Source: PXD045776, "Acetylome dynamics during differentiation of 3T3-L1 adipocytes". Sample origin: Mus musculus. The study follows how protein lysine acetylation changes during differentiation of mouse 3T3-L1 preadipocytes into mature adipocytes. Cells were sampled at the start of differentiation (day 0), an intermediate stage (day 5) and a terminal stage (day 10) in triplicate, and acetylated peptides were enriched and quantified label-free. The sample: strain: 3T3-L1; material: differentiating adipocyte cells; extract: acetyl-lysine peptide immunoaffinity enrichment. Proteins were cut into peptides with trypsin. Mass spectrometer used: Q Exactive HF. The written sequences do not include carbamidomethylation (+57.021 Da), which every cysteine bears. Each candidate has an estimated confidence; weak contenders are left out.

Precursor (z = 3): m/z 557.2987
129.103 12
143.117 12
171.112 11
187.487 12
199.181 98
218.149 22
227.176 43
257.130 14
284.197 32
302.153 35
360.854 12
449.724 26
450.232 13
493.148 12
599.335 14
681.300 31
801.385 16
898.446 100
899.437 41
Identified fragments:
218.149  y2
801.385  y7
898.446  y8
449.724  y8++
227.176  b2
129.103  y1-H2O
199.181  a2
143.117  int. LG-CO
171.112  int. LG
284.197  int. ILG
302.153  int. GLM
681.300  int. PPAHYD
Best match: LILGLMMPPAHYDAK [strong, 90%]
Mods: none | Precursor error: +0.7 ppm | Bond coverage: 4 of 14 | Observed mass: 1668.874 Da | Stretches of unproven order: L3-M7, P9-D13, A14-K15